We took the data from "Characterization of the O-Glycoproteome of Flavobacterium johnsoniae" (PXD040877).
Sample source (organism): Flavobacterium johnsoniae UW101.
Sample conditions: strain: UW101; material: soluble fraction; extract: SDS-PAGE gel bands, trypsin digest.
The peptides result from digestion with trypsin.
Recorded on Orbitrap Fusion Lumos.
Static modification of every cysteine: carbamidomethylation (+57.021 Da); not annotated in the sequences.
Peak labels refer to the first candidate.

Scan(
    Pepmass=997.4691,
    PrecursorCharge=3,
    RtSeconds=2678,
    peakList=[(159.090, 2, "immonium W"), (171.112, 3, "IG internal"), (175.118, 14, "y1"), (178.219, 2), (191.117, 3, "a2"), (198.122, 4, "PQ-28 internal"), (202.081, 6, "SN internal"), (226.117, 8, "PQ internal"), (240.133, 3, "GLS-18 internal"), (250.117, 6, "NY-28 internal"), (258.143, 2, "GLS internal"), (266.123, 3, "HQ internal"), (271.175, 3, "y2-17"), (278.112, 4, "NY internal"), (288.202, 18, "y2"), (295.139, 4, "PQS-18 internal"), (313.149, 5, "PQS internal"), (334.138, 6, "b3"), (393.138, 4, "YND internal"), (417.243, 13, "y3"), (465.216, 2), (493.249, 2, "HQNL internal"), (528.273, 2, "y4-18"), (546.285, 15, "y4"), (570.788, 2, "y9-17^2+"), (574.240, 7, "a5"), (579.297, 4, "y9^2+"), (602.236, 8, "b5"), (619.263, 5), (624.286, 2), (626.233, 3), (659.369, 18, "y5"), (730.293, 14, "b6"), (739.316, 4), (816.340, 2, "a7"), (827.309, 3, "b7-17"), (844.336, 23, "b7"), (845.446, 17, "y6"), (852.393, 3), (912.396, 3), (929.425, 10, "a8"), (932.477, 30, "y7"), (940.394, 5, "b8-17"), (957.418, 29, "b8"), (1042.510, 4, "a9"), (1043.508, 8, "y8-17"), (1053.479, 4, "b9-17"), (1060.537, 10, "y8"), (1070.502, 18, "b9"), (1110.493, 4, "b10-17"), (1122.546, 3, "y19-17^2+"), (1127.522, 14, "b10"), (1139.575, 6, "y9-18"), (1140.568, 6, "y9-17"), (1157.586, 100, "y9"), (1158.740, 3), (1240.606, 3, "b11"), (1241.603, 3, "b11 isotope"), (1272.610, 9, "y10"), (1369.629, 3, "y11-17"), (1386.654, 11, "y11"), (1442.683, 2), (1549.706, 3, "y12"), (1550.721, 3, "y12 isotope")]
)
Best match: AFDMHQNLIGLSNYNDPQSWLEEIR (confident)
PTMs: none | Chemical formula: C132H196N36O42S | Monoisotopic mass: 2989.4029 Da | Cleavages seen: 20 of 24 | Source protein: L-serine dehydratase (Fjoh_4709, A5FAQ3) | Protein positions: 244-268 | Taxon: Flavobacterium johnsoniae